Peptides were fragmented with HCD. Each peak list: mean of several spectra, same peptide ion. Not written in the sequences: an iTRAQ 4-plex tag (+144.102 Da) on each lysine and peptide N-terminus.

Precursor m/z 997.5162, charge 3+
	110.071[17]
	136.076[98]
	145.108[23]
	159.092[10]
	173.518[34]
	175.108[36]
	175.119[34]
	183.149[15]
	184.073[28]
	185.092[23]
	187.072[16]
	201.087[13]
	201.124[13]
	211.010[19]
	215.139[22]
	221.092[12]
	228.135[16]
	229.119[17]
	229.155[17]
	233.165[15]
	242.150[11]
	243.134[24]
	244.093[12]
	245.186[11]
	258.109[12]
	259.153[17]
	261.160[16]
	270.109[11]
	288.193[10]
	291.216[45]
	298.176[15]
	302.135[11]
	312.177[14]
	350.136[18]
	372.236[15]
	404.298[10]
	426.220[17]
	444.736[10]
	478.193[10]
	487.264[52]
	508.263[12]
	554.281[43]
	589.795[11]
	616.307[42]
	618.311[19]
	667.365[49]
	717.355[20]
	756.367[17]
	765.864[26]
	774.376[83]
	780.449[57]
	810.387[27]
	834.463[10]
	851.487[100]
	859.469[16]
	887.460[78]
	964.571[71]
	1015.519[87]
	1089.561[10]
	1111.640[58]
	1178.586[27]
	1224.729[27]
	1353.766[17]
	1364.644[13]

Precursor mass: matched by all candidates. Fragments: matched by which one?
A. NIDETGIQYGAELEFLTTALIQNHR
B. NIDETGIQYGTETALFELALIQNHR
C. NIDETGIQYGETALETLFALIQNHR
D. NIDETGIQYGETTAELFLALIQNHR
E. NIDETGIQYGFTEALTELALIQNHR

NIDETGIQYGETTAELFLALIQNHR, option D.

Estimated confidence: 99%
What each peak is:
mz,ion
175.119,y1 +R
312.177,y2 +H
426.220,y3 +N
554.281,y4 +Q
667.365,y5 +I
780.449,y6 +L
851.487,y7 +A
964.571,y8 +L
1111.640,y9 +F
1224.729,y10 +L
1353.766,y11 +E
259.153,b1 +N
372.236,b2 +I
487.264,b3 +D
616.307,b4 +E
717.355,b5 +T
774.376,b6 +G
887.460,b7 +I
1015.519,b8 +Q
1178.586,b9 +Y
1364.644,b11 +GE
834.463,y7-NH3
756.367,b6-H2O
859.469,a7
187.072,int(GE)
201.087,int(AE)
201.124,int(ID-CO)
215.139,int(EL-CO)
221.092,int(YG)
229.119,int(ID)
233.165,int(LF-CO)
242.150,int(IQ)
243.134,int(EL)
261.160,int(LF)
302.135,int(TAE)
350.136,int(YGE)
478.193,int(QYGE)
110.071,immonium H
136.076,immonium Y
145.108,tag ion